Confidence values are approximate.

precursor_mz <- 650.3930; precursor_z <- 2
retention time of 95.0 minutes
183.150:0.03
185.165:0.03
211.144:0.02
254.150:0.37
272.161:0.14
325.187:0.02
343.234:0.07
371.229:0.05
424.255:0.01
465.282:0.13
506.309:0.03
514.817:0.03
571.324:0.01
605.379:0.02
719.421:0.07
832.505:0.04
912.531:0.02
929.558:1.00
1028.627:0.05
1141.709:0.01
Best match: ASLVPLNVFIAR
Assignment confidence: confident, 99%
Modified residues: none
Chemical formula: C61H102N16O15
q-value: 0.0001
Protein's organism: Chlamydomonas reinhardtii
Precursor neutral mass: 1298.771 Da
Fragment ions: 183.150: int PL-CO | 211.144: int PL | 254.150: b3-H2O | 272.161: b3 | 325.187: int PLN | 343.234: a4 | 371.229: b4 | 424.255: int VPLN | 465.282: y8^2+ | 506.309: y4 | 514.817: y9^2+ | 571.324: int PLNVF | 605.379: y5 | 719.421: y6 | 832.505: y7 | 912.531: y8-NH3 | 929.558: y8 | 1028.627: y9 | 1141.709: y10

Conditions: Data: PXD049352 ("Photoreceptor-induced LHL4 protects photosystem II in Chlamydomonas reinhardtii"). The sample under study is from Chlamydomonas reinhardtii. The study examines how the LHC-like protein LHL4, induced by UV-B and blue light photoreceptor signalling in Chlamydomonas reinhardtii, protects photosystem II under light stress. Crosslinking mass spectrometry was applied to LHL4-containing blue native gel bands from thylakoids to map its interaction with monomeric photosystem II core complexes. Protease for the digest: trypsin. Measured on Orbitrap Exploris 480.